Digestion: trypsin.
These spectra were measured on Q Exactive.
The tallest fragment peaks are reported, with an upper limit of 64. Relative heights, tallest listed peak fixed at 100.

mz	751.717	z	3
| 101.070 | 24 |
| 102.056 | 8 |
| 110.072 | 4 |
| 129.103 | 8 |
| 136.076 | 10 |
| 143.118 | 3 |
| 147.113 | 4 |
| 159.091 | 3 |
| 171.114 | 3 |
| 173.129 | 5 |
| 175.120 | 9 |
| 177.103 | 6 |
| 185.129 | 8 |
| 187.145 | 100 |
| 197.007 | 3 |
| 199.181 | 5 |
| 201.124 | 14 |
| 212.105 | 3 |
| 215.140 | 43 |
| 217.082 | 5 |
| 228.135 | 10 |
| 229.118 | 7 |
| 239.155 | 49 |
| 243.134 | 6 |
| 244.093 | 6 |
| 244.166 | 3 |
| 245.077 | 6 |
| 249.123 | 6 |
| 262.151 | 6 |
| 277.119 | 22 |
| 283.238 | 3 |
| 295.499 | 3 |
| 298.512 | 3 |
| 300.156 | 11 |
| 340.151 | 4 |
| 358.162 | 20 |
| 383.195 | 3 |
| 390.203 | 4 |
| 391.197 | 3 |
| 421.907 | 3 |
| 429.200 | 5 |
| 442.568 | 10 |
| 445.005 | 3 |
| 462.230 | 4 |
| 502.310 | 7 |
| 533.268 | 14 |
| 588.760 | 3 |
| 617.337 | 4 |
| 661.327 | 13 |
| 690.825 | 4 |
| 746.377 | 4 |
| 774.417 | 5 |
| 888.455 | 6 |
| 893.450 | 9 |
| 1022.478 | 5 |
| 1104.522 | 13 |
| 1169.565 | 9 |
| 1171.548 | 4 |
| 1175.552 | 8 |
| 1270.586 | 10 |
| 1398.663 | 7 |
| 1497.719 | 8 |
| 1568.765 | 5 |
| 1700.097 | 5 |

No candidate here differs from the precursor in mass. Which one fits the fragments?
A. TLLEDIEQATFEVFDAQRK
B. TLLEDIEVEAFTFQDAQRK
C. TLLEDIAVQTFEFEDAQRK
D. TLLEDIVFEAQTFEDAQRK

C - TLLEDIAVQTFEFEDAQRK. The counts of b and y ions that match are 5 for A, 5 for B, 12 for C and 7 for D.

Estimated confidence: 90%
Peaks accounted for: 101.070 = imm Q, 102.056 = imm E, 129.103 = y1-H2O, 147.113 = y1, 187.145 = a2, 215.140 = b2, 300.156 = internal DIA, 340.151 = internal LED-H2O, 358.162 = internal LED, 429.200 = internal EDIA, 502.310 = y4, 617.337 = y5, 690.825 = y11-H2O(2+), 746.377 = y6, 893.450 = y7, 1022.478 = y8, 1169.565 = y9, 1270.586 = y10, 1398.663 = y11, 1497.719 = y12, 1568.765 = y13